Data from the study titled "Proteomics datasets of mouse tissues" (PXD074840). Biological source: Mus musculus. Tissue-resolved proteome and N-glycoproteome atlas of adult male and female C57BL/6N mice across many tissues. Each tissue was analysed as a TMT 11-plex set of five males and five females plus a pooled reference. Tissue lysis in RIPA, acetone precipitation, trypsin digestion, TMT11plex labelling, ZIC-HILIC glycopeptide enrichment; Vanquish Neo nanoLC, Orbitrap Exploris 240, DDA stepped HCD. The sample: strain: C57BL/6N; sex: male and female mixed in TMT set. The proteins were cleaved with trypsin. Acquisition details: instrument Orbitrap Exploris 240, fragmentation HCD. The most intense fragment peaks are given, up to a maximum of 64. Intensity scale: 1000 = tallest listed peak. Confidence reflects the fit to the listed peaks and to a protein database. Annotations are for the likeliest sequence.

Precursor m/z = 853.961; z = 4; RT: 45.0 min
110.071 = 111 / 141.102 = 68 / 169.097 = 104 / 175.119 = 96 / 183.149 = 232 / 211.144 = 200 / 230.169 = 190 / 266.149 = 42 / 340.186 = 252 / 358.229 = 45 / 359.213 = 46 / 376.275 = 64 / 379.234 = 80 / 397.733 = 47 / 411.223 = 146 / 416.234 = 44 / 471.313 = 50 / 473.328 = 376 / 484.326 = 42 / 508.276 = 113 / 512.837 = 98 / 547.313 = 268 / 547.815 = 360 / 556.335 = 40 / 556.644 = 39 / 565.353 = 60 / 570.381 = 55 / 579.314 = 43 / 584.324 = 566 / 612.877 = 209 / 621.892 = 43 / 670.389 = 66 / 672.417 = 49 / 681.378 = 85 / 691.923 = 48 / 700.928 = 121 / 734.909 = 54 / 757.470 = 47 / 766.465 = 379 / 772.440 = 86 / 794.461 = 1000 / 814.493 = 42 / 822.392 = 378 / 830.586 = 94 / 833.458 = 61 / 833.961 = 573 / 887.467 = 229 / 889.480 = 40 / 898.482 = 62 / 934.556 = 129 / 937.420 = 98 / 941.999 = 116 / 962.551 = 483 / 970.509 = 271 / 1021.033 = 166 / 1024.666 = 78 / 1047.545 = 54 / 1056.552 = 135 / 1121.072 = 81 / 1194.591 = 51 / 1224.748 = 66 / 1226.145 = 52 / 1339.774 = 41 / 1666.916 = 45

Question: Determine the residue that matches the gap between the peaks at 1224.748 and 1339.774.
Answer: Here the gap is 115.026, a match for aspartate (D) with its residue mass of 115.027.

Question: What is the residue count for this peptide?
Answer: 27 residues.

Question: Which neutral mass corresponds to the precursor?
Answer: It is 3411.815 Da, since (m/z − 1.00728) × 4 gives that value.

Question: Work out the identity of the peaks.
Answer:
| m/z | ion |
|---|---|
| 376.275 | y1 +K[TMT6plex] |
| 473.328 | y2 +P |
| 830.586 | y3 +K[TMT6plex] |
| 484.326 | y4(2+) +H |
| 1024.666 | y5 +G |
| 512.837 | y5(2+) |
| 1224.748 | y7 +AE |
| 612.877 | y7(2+) |
| 1339.774 | y8 +D |
| 670.389 | y8(2+) |
| 734.909 | y9(2+) +E |
| 1666.916 | y11 +PT |
| 833.961 | y11(2+) |
| 898.482 | y12(2+) +E |
| 941.999 | y13(2+) +S |
| 970.509 | y14(2+) +G |
| 1021.033 | y15(2+) +T |
| 1056.552 | y16(2+) +A |
| 1121.072 | y17(2+) +E |
| 1226.145 | y19(2+) +PL |
| 359.213 | b1 +[TMT6plex]-E |
| 416.234 | b2 +G |
| 584.324 | b4 +PA |
| 681.378 | b5 +P |
| 794.461 | b6 +I |
| 962.551 | b8 +PA |
| 889.480 | y12-18(2+) |
| 1047.545 | y16-18(2+) |
| 766.465 | a6 |
| 934.556 | a8 |
| 141.102 | internal-PA-28 |
| 169.097 | internal-PA |
| 183.149 | internal-PI-28 |
| 211.144 | internal-PI |
| 266.149 | internal-PAP |
| 340.186 | internal-PLE |
| 379.234 | internal-PAPI |
| 411.223 | internal-APLE |
| 508.276 | internal-PAPLE |
| 579.314 | internal-PAPLEA |
| 110.071 | imm(H) |
| 230.169 | whole tag |

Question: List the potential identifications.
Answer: [TMT6plex]-EGPAPIPAPLEATGSEPTEDAEGHK[TMT6plex]PK[TMT6plex]
Assignment confidence: 99%
Could also be: -

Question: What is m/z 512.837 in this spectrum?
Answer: The ion observed at m/z 512.837 is y5(2+). It represents the last 5 residues (GHKPK), charge 2+.

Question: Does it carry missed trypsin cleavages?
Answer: None present.

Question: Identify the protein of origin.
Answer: Na(+)/H(+) exchange regulatory cofactor NHE-RF3 (Pdzk1, Q9JIL4), residues 351 to 377.

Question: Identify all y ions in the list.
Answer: y1, y2, y3, y4, y5, y7, y8, y9, y11, y12, y13, y14, y15, y16, y17 and y19.